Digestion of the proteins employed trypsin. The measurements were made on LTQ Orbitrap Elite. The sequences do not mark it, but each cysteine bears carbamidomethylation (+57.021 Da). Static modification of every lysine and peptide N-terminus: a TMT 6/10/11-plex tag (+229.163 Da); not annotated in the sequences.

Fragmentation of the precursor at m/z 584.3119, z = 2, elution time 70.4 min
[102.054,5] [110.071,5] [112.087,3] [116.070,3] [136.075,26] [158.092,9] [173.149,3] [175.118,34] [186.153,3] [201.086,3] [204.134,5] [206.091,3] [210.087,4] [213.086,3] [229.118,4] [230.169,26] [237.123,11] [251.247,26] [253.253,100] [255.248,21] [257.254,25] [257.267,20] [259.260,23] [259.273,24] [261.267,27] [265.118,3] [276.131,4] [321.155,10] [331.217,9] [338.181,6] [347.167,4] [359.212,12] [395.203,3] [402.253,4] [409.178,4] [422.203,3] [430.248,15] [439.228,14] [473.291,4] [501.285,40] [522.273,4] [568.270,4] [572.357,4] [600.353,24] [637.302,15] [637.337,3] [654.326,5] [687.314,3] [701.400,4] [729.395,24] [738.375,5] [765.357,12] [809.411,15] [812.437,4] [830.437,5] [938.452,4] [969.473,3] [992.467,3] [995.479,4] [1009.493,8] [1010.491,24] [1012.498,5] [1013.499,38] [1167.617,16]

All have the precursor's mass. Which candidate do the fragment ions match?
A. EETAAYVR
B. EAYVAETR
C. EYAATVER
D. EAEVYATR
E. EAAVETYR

EAAVETYR, choice E.

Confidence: high
Peaks accounted for: {"b3": 501.285, "y1": 175.118, "Imm-Y": 136.075, "cleaved tag": 230.169, "b4": 600.353, "b5": 729.395, "prec": 1167.617, "b2": 430.248, "y7": 809.411, "y3": 439.228, "b1": 359.212, "y2-NH3": 321.155, "a1": 331.217, "y1-NH3": 158.092, "y2": 338.181, "b6": 830.437, "Imm-E": 102.054, "y6": 738.375, "a5": 701.400, "a3": 473.291, "b6-H2O": 812.437, "a4": 572.357, "a2": 402.253, "y4": 568.270, "Imm-R-NH3": 112.087, "y3-NH3": 422.203}